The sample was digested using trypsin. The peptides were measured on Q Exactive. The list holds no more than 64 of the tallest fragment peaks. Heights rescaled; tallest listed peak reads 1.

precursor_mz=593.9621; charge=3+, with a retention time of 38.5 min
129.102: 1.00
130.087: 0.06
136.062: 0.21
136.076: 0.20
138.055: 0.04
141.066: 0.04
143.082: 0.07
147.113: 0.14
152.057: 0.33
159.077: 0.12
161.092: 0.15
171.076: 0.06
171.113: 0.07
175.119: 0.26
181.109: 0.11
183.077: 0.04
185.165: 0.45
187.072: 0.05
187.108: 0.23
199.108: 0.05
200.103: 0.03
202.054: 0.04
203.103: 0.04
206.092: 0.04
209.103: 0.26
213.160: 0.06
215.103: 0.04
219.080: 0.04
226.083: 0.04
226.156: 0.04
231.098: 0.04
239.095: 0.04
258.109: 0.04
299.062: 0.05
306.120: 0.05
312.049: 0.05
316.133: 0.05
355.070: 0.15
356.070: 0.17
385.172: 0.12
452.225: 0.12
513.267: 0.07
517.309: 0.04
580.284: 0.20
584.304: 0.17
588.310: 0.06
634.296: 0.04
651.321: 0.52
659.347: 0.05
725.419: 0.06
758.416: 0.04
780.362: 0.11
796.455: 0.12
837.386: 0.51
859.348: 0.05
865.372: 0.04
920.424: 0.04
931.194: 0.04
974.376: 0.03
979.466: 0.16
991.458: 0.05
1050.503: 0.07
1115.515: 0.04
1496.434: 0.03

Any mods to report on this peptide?
Yes, namely oxidation on M9.

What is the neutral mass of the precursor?
1778.864 Da, the result of (m/z minus 1.00728) times 3.

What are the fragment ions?
175.12 (y1 +R), 452.23 (y3 +NY), 580.28 (y4 +Q), 651.32 (y5 +A), 780.36 (y6 +E), 837.39 (y7 +G), 213.16 (b2 +LV), 725.42 (b7), 796.46 (b8 +A), 634.30 (y5-NH3), 920.42 (y8-CH4SO), 991.46 (y9-CH4SO), 185.17 (a2), 258.11 (internal-ADA), 385.17 (internal-PTAD), 136.08 (imm(Y))

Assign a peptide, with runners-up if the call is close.
1) LVKPTADAM(+15.99)GEAQNYR, probability 0.99

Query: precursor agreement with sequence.
A theoretical m/z of 593.9613 puts the error at +1.3 ppm.

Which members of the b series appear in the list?
b2, b7 and b8.

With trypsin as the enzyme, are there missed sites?
No, none.

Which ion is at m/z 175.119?
m/z 175.119 is due to y1, that is, the last residue (R), charge 1+.